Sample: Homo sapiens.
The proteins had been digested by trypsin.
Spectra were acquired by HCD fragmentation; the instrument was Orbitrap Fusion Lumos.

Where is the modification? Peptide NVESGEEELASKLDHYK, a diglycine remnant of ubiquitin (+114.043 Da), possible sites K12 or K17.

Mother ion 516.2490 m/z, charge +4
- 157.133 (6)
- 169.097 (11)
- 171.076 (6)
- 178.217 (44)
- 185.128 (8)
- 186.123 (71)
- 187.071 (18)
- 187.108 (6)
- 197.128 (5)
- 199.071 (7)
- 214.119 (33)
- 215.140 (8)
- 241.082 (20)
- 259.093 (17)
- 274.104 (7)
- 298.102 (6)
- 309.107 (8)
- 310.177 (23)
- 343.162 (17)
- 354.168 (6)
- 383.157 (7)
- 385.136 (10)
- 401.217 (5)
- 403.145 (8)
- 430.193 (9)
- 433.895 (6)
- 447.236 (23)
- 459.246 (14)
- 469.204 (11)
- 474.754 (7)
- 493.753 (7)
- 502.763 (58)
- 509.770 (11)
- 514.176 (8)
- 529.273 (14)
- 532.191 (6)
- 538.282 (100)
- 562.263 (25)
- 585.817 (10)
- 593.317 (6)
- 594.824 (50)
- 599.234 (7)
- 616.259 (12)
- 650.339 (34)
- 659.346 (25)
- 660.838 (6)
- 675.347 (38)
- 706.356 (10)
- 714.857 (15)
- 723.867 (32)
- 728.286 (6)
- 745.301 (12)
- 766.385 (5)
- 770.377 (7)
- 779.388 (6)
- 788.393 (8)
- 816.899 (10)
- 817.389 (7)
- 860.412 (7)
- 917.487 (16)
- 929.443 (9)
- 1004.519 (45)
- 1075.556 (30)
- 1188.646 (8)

K12 bears the modification, and the peptide is NVESGEEELASK(+114.04)LDHYK. Localization to K12 is in line with y2 at 310.177, y4 at 562.263 and y5 at 675.347; localization to K17 is not.

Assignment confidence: high, 99%
Fragment ions:
310.177  y2
447.236  y3
562.263  y4
675.347  y5
917.487  y6
459.246  y6^2
1004.519  y7
502.763  y7^2
1075.556  y8
538.282  y8^2
1188.646  y9
594.824  y9^2
659.346  y10^2
723.867  y11^2
788.393  y12^2
816.899  y13^2
860.412  y14^2
214.119  b2
343.162  b3
430.193  b4
616.259  b6
745.301  b7
493.753  y7-18^2
529.273  y8-18^2
585.817  y9-18^2
650.339  y10-18^2
714.857  y11-18^2
779.388  y12-18^2
469.204  b5-18
599.234  b6-17
186.123  a2
157.133  LA-28 internal
185.128  LA internal
187.071  GE internal
241.082  EE-18 internal
259.093  EE internal
274.104  ESG internal
401.217  ASK(+114.04) internal
403.145  ESGE internal